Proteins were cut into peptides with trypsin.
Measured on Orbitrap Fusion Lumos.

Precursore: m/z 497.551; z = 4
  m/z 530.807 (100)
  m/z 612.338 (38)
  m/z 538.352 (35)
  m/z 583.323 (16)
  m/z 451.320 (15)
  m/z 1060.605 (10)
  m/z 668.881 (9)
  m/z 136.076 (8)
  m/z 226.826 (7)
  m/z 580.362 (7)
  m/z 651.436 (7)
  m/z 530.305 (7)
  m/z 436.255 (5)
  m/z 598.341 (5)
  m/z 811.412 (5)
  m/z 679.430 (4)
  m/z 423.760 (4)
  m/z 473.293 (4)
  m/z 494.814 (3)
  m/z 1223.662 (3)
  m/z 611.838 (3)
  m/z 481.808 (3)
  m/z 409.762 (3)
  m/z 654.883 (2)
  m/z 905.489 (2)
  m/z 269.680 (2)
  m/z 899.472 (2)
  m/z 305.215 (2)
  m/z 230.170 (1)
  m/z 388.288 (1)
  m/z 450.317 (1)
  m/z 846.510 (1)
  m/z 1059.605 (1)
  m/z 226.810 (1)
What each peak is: 451.320 (y1 +K(tmtpro)); 538.352 (y2 +S); 269.680 (y2++); 651.436 (y3 +I); 846.510 (b5); 423.760 (b5++); 473.293 (b6++ +V); 1060.605 (b7 +D); 530.807 (b7++); 1223.662 (b8 +Y); 612.338 (b8++); 668.881 (b9++ +L); 136.076 (imm. Y); 305.215 (intact tag)
Peptide matches:
* (tmtpro)-RAQSVVDYLISK(tmtpro), probability 99%
Modified residues: a TMTpro tag on the N-terminus and a TMTpro tag on K12
Molecular formula: C77[13C]14H153N19[15N]4O25
Explained intensity: 75%
Bond coverage: 7 of 11
Measured neutral mass: 1986.175 Da